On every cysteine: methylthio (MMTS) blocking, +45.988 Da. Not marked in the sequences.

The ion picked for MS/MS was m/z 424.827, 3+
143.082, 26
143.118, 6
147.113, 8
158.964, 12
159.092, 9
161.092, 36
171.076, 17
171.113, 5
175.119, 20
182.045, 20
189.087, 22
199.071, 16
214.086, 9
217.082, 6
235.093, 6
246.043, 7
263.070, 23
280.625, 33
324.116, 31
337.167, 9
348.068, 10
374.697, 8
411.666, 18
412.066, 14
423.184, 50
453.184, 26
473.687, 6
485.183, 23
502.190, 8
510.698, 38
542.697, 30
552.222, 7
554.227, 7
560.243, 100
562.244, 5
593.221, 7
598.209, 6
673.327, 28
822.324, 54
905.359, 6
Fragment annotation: 560.243 -> y4, 822.324 -> y6, 423.184 -> y3, 510.698 -> y8-CH4SO++, 161.092 -> a2, 280.625 -> y4++, 324.116 -> y2, 542.697 -> y8++, 673.327 -> y5, 453.184 -> y7-CH4SO++, 263.070 -> internal-DM[+15.9949], 485.183 -> y7++, 189.087 -> b2, 175.119 -> y1, 411.666 -> y6++, 171.076 -> b2-H2O, 199.071 -> internal-TD-H2O, 412.066 -> internal-DM[+15.9949]C, 337.167 -> y5++, 593.221 -> y9++, 217.082 -> internal-TD, 905.359 -> y7-CH4SO
Candidates, best first: {"STDM[+15.9949]CIHVCR": "near certain, 99%"}
Modified residues: oxidation on M4; Monoisotopic mass: 1271.4589 Da; Cleavages seen: 9 of 9; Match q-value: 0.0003; Protein's organism: Mus musculus; Order not fixed by the main ion series: none

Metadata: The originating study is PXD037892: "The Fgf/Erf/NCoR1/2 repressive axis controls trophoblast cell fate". The sample derives from Mus musculus. The proteins underwent trypsin digestion. Fragmentation by HCD.